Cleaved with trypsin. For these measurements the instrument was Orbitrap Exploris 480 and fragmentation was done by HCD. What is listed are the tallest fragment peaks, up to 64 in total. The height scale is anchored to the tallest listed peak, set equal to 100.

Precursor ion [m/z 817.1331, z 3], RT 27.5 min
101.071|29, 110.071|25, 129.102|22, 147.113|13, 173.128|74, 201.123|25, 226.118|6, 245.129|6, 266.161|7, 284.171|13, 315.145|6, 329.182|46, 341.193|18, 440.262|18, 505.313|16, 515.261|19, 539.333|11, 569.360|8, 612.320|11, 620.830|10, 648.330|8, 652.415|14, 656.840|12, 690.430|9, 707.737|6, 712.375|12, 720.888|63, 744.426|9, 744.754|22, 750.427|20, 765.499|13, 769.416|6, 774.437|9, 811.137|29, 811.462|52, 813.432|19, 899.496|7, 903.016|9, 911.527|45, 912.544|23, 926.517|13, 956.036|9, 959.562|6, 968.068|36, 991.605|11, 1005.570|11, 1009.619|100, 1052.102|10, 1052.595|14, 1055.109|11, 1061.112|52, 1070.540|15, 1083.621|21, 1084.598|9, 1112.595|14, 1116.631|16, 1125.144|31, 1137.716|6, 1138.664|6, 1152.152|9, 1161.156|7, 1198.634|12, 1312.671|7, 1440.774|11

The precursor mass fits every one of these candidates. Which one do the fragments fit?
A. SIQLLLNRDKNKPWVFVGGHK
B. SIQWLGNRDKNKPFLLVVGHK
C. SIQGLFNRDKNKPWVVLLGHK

The answer is SIQWLGNRDKNKPFLLVVGHK, option B.

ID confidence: very high
Peak assignments:
- imm. Q, 101.071
- imm. H, 110.071
- y1-H2O, 129.102
- y1, 147.113
- a2, 173.128
- b2, 201.123
- internal PF, 245.129
- y2-H2O, 266.161
- y2, 284.171
- internal QW, 315.145
- b3, 329.182
- y3, 341.193
- y4, 440.262
- y9++, 505.313
- b4, 515.261
- y5, 539.333
- y10++, 569.360
- b11-NH3++, 648.330
- y6, 652.415
- b11++, 656.840
- y12++, 690.430
- y18+++, 707.737
- b12-NH3++, 712.375
- b12++, 720.888
- y19+++, 750.427
- y7, 765.499
- b13++, 769.416
- precursor-H2O+++, 811.137
- precursor-NH3+++, 811.462
- b15++, 899.496
- y16-NH3++, 903.016
- y16++, 911.527
- b16++, 956.036
- y17-NH3++, 959.562
- y17++, 968.068
- b17++, 1005.570
- y9, 1009.619
- y18-H2O++, 1052.102
- y18-NH3++, 1052.595
- b18++, 1055.109
- y18++, 1061.112
- b9, 1070.540
- b19++, 1083.621
- y19-NH3++, 1116.631
- y19++, 1125.144
- y10, 1137.716
- b20++, 1152.152
- b10, 1198.634
- b11, 1312.671
- b12, 1440.774